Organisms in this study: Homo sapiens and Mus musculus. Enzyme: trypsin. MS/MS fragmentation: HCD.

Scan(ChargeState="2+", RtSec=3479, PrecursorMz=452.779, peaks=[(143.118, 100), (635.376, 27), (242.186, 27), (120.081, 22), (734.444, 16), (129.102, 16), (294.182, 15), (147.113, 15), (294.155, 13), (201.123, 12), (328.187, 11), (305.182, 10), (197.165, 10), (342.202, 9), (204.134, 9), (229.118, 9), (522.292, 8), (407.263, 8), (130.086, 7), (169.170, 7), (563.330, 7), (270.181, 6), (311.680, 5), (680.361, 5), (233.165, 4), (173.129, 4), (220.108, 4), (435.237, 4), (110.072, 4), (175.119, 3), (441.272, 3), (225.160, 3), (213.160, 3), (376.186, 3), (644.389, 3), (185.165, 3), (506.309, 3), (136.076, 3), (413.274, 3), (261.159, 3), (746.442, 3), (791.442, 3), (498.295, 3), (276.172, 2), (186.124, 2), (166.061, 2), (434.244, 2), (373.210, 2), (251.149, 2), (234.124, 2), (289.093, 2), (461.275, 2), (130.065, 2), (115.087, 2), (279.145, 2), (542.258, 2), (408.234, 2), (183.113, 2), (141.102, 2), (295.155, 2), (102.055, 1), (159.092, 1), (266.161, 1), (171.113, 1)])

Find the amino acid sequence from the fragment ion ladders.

The neutral mass calculated from the precursor m/z 452.779 and charge 2+ is 903.543 Da.

y ions, from the C-terminus, starting at water plus a proton (19.018):
y1 147.113: +128.095 = K
y3 407.263: +260.150 = tentatively F + L/I, order unknown
y4 522.292: +115.029 = D
y5 635.376: +113.084 = L/I
y6 734.444: +99.068 = V
Difference between MH+ and the last y ion: 170.11 = L/I with the terminal +57.02

In the b series, reading runs from the N-terminus and begins at a proton (1.007):
b1 171.113: +170.106 = L/I with the terminal +57.02
b2 270.181: +99.068 = V
b4 498.295: +228.114 = tentatively D + L/I, or E + V, order unknown
Delta mass, final b ion to full peptide (MH+ minus water): 388.25 = a stretch that the mass alone does not identify

These singly charged ions give only part of the sequence: [Carbamidomethyl]-LVLD(260.150 Da)K. Read L as L or I.

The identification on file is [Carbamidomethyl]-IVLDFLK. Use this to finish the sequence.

- FL: calculated 260.152, observed 260.150
The peptide's calculated mass is 903.543 Da.

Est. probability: 85%
Peak annotations:
* 120.081 = immonium F
* 129.102 = y1-H2O
* 130.086 = y1-NH3
* 143.118 = a1
* 147.113 = y1
* 171.113 = b1
* 185.165 = internal VL-CO
* 201.123 = internal LD-CO
* 213.160 = internal VL
* 229.118 = internal LD
* 233.165 = internal FL-CO
* 242.186 = a2
* 261.159 = internal FL
* 270.181 = b2
* 328.187 = internal VLD
* 376.186 = internal LDF
* 407.263 = y3
* 498.295 = b4
* 522.292 = y4
* 635.376 = y5
* 734.444 = y6